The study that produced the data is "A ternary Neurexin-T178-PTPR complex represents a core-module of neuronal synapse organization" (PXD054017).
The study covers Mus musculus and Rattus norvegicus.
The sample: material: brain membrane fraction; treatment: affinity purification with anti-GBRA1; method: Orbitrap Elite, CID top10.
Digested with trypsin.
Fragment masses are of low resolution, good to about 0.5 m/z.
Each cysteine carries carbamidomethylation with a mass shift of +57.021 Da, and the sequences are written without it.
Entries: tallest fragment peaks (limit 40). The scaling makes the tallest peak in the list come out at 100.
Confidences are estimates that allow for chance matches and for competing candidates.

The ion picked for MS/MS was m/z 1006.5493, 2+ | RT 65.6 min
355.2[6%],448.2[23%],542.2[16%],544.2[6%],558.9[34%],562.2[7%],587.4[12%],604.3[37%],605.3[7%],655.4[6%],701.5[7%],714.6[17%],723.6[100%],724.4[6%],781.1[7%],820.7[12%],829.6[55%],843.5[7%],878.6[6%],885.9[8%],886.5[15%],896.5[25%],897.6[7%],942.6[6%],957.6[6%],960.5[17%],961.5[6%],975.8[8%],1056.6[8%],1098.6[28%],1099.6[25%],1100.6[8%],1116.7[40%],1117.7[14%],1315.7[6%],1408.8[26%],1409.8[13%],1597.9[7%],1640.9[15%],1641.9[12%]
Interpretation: IKIPDLTDVNAIDRWSR
Probability: 0.90
Could also be: none
Theoretical neutral mass: 2011.0851 Da
Error: -0.5 ppm
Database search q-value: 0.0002
Observed mass: 2011.084 Da
Order not fixed by the main ion series: I1-K2, L6-D8, V9-D13, W15-R17
Ions assigned: 355.2 b3; 448.2 y3; 558.9 y9^2; 587.4 y4-NH3; 604.3 y4; 605.3 y4+i; 701.5 y5-H2O; 714.6 y12-H2O^2; 723.6 y12^2; 781.1 y13^2; 820.7 y14-H2O^2; 829.6 y14^2; 878.6 b8-H2O; 885.9 y15^2; 896.5 b8; 897.6 b8+i; 1098.6 y9-H2O; 1116.7 y9; 1117.7 y9+i; 1315.7 y11-NH3; 1408.8 b13; 1409.8 b13+i; 1640.9 y14-NH3; 1641.9 y14-NH3+i